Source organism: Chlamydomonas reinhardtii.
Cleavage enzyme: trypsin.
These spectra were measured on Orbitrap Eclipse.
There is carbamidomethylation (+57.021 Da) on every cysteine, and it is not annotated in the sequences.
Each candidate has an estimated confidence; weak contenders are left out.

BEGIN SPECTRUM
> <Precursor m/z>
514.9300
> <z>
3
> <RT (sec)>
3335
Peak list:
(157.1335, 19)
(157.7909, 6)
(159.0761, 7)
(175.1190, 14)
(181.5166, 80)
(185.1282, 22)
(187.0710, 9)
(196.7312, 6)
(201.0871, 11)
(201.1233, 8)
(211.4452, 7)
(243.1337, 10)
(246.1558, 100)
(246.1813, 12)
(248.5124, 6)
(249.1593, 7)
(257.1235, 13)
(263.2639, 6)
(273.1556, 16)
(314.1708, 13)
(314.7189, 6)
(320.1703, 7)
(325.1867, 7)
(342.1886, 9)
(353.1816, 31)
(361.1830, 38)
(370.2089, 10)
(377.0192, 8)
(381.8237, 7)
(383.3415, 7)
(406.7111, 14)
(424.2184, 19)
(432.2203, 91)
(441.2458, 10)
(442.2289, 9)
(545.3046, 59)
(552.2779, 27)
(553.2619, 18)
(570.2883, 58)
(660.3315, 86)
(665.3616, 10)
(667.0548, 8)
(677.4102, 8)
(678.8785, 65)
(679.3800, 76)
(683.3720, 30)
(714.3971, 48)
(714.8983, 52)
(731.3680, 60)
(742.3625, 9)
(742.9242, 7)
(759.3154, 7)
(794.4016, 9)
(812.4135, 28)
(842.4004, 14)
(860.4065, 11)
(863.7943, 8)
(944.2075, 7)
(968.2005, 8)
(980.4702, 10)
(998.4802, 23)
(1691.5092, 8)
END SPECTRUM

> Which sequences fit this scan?
QQLAELEADLADAR
Match probability: 0.99

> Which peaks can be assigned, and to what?
y1 (175.1190), y2 (246.1558), y3 (361.1830), y4 (432.2203), y5 (545.3046), y5^2 (273.1556), y6 (660.3315), y7 (731.3680), y8 (860.4065), b2 (257.1235), b3 (370.2089), b4 (441.2458), b5 (570.2883), b6 (683.3720), b7 (812.4135), b9 (998.4802), y8-H2O (842.4004), b3-NH3 (353.1816), b4-NH3 (424.2184), b5-H2O (552.2779), b5-NH3 (553.2619), b6-H2O (665.3616), b7-H2O (794.4016), b9-H2O (980.4702), int(LA-CO) (157.1335), int(AD-CO) (159.0761), int(LA) (185.1282), int(AD) (187.0710), int(AE) (201.0871), int(EL) (243.1337), int(LAE) (314.1708), int(QLAE) (442.2289)

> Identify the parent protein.
Uncharacterized protein (CHLRE_01g003532v5, A0A2K3E4V6), residues 833 to 846; it is shared, with other genes numbering 1.